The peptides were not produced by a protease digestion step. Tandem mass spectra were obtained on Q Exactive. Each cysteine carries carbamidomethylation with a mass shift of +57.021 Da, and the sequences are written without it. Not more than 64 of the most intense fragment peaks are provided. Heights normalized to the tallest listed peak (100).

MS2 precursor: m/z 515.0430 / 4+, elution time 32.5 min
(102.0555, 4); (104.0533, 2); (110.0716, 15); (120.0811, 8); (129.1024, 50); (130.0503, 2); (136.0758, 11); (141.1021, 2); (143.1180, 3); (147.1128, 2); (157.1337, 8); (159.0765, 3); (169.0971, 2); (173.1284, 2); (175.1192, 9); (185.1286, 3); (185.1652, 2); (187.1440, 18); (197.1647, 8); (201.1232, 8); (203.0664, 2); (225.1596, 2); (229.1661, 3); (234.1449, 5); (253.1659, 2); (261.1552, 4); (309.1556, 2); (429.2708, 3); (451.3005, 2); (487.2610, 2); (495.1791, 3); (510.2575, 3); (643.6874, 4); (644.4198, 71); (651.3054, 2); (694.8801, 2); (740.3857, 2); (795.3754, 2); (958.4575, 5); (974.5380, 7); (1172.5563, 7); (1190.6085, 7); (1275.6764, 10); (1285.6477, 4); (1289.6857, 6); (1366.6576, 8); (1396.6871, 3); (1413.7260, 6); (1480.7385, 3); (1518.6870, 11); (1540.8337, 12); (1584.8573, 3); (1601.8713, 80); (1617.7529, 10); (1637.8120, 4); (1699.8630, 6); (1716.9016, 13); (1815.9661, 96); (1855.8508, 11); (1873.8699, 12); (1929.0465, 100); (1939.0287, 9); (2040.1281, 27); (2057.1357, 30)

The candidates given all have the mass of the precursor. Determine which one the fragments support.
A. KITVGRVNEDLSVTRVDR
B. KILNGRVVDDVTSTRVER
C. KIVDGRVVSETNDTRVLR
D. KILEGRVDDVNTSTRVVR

Option C, KIVDGRVVSETNDTRVLR. Matched ions (b and y): 4 for A, 4 for B, 12 for C and 4 for D.

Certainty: 99%
Ion assignments: 102.06 = imm(E), 175.12 = y1, 225.16 = b2-NH3, 643.69 = y17+++, 644.42 = y5, 694.88 = y12++, 974.54 = y8, 1190.61 = y10, 1289.69 = y11, 1413.73 = b13, 1584.86 = y14-NH3, 1601.87 = y14, 1699.86 = y15-NH3, 1716.90 = y15, 1815.97 = y16, 1929.05 = y17, 2057.14 = parent